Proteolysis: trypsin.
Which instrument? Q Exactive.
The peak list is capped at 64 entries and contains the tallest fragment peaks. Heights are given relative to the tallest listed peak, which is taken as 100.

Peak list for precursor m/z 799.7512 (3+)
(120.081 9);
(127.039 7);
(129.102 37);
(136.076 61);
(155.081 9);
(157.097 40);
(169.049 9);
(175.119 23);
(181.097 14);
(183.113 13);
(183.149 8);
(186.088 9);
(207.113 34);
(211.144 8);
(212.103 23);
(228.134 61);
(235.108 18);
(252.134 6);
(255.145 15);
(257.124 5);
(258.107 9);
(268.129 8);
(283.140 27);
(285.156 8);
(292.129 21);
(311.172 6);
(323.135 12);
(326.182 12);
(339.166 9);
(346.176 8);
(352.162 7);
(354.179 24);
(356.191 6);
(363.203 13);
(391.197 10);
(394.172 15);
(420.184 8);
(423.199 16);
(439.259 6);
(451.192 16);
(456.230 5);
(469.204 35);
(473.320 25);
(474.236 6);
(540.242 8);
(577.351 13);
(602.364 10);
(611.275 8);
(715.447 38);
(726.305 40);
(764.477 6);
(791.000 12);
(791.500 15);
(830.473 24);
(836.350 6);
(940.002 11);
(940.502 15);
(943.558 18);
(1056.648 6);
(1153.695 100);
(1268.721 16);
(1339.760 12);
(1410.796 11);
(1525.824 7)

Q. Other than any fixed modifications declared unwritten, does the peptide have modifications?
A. No, nothing to report.

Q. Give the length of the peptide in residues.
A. Length: 24 residues.

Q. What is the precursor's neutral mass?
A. (m/z − 1.00728) × 3 = 2396.232 Da.

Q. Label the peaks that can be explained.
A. {"y10": 1153.695, "b3": 228.134, "immonium Y": 136.076, "b2": 157.097, "y6": 715.447, "a2": 129.102, "internal PGGAAD": 469.204, "internal AY-CO": 207.113, "internal QPG": 283.140, "y4": 473.320, "y7": 830.473, "internal PGGAA": 354.179, "y1": 175.119, "internal PGG": 212.103, "internal YQ": 292.129, "y8": 943.558, "internal AY": 235.108, "y11": 1268.721, "y19²⁺+i": 940.502, "a4": 363.203, "y10²⁺": 577.351, "y12": 1339.760, "y19²⁺": 940.002, "y13": 1410.796, "y5": 602.364, "b4": 391.197, "internal AAD": 258.107, "internal GGA": 186.088, "internal PG": 155.081, "internal PL-CO": 183.149, "internal PL": 211.144, "y14": 1525.824, "internal DPLL": 439.259, "y9": 1056.648, "internal GGAA": 257.124}

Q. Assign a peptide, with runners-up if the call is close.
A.
1) GVAYQPGGAADAADPLLDLEGLKR (prob. 99%)

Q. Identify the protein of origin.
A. 1,3-beta-glucanosyltransferase (CC77DRAFT_1039010, A0A177DS96, Alternaria alternata), residues 51 to 74; number of other genes with the same peptide: 1.

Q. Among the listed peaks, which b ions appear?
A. b2, b3 and b4.

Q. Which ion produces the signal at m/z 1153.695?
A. It is y10 at m/z 1153.695: the last 10 residues (PLLDLEGLKR), charge 1+.